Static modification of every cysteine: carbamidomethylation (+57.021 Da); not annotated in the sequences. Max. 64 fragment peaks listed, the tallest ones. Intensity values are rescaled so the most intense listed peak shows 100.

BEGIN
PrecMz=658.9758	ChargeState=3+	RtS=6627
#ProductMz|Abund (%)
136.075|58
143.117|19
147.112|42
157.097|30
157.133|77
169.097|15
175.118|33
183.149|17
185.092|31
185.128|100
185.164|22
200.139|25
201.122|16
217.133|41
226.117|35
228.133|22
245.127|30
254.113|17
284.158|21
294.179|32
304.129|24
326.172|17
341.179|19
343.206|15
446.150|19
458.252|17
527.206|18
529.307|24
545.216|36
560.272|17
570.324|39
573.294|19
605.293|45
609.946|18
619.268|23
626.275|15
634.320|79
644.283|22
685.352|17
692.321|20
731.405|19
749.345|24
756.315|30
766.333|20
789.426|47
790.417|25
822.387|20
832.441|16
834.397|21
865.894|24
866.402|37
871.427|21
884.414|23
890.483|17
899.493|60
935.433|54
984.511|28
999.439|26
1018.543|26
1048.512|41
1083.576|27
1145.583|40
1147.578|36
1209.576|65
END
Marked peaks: 147.112 (y1) | 217.133 (a2) | 245.127 (b2) | 294.179 (y2) | 326.172 (int(PLD)) | 573.294 (y10-CH4SO++) | 605.293 (y10++) | 619.268 (int(PSSFAE)) | 692.321 (y6-CH4SO) | 756.315 (y6) | 766.333 (b7) | 822.387 (y14++) | 865.894 (y15++) | 866.402 (y7-H2O) | 884.414 (y7) | 999.439 (y8) | 1145.583 (y10-CH4SO) | 1209.576 (y10)
Suggested sequence: FPSSFAEPLDKGEM(ox)EFK, firm, 99%
Molecular formula: C90H131N19O29S
Precursor mass error: -1.3 ppm
Share of listed intensity explained: 29%
Cleavages seen: 8 of 16
Species: Mus musculus
Another precursor seems to contribute: IAVGSDADVVIWDPDKM(ox)K (3+, m/z 659.00): 185.128 (b2) | 634.320 (y5) | 749.345 (y6) | 1048.512 (y8) | 1147.578 (y9)

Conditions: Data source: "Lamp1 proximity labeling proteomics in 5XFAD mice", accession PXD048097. Derived from Mus musculus. Conditions of this sample: treatment: proximity labeling with Lamp1 bait. Enzyme: trypsin. The spectra come from Q Exactive, and fragmentation was by HCD.